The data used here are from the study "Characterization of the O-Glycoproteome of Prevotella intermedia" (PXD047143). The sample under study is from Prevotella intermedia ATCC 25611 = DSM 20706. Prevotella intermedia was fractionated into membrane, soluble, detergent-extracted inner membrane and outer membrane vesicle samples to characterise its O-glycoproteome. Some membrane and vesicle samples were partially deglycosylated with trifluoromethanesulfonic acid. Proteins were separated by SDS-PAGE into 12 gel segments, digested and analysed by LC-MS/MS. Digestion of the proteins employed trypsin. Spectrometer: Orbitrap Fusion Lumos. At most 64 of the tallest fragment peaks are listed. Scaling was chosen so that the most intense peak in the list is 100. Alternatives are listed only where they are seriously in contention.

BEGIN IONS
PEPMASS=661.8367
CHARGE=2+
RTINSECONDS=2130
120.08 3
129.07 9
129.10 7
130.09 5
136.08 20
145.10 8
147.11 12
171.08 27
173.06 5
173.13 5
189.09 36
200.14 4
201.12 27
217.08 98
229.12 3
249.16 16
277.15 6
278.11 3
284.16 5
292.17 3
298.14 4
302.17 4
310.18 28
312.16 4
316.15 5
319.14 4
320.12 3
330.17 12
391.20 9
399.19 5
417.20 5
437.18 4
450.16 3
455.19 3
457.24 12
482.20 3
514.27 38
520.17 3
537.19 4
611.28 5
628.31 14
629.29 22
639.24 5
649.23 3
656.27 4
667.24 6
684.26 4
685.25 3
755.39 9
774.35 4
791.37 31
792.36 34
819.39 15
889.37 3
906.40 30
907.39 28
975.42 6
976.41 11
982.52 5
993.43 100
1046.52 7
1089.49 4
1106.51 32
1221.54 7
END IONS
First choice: YINLPM[Oxidation]EDIAK (0.90)
Elemental formula: C59H95N13O19S
Precursor error: +0.0 ppm
Bonds covered: 4 of 10
Measured neutral mass: 1321.659 Da
Residues whose order the peaks leave open: Y1-I2, P5-A10
Interpreted peaks: 147.11 y1, 819.39 y7, 1046.52 y9, 277.15 b2, 391.20 b3, 129.10 y1-H2O, 130.09 y1-NH3, 200.14 y2-H2O, 201.12 y2-NH3, 755.39 y7-CH4SO, 982.52 y9-CH4SO, 975.42 b8-NH3, 249.16 a2, 136.08 Y immonium
Probably co-isolated: TDISDYNGFYK [z=2] - 217.08 b2, 310.18 y2, 330.17 b3, 417.20 b4, 457.24 y3, 514.27 y4, 628.31 y5, 791.37 y6, 906.40 y7, 993.43 y8, 1106.51 y9, 1221.54 y10